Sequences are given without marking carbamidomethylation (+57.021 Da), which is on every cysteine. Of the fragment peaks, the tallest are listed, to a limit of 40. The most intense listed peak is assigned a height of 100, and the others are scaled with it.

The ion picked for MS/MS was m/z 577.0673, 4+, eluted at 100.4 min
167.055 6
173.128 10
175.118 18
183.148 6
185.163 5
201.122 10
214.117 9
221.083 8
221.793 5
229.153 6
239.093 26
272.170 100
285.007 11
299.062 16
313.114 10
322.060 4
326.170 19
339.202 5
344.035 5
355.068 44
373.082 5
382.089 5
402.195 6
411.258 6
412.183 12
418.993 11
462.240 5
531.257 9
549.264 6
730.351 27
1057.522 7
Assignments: 175.12 y1 +R; 272.17 y2 +P; 201.12 b2 +VT; 411.26 b4 +PL; 173.13 a2; 326.17 internal PLD; 339.20 internal IPGA; 730.35 internal PDVFRD
Proposed sequence: VTPLDIPGALVIDPDVFRDPR (about even, 60%) / another sequence or form (about even, 40%)

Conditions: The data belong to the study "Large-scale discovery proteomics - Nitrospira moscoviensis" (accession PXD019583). The sample was sourced from Nitrospira moscoviensis. Conditions of this sample: run type: fraction series; strain: M-1; genome: NZ_CP011801.1; material: cells; medium: NOB mineral salts medium with nitrite; setting: membrane bioreactor, steady state; extract: soluble protein fraction, high pH reversed-phase fractionated; fraction: high pH fraction 7. The sample was digested using trypsin. Which instrument? Q Exactive.